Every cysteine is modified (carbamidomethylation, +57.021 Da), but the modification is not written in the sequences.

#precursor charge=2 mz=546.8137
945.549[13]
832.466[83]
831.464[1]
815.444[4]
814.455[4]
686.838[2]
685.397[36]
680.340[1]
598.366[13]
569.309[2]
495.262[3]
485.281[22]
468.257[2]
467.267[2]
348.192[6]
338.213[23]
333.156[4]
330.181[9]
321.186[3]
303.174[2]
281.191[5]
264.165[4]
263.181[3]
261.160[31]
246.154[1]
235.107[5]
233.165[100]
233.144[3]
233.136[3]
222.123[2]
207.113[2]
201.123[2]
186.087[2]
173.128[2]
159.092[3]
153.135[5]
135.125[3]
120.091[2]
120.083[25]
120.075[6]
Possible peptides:
1. FLFSLFGQK(+6.02) - very high
Calculated monoisotopic mass: 1091.6111 Da
Bond coverage: 8 of 8
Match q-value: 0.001
Species: Homo sapiens
Residues whose order the peaks leave open: none
Marked peaks: {"120.083": "imm. F", "135.125": "y1-H2O", "153.135": "y1", "173.128": "internal-SL-CO", "186.087": "internal-GQ", "201.123": "internal-SL", "207.113": "internal-FS-CO", "233.165": "a2", "235.107": "internal-FS", "261.160": "b2", "263.181": "y2-H2O", "264.165": "y2-NH3", "281.191": "y2", "321.186": "y3-NH3", "330.181": "internal-LFS-H2O", "333.156": "internal-FGQ", "338.213": "y3", "348.192": "internal-LFS", "467.267": "y4-H2O", "468.257": "y4-NH3", "485.281": "y4", "495.262": "b4", "598.366": "y5", "685.397": "y6", "814.455": "y7-H2O", "815.444": "y7-NH3", "832.466": "y7", "945.549": "y8"}

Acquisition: The sample comes from Homo sapiens. Digestion enzyme: trypsin. Fragmentation used: HCD.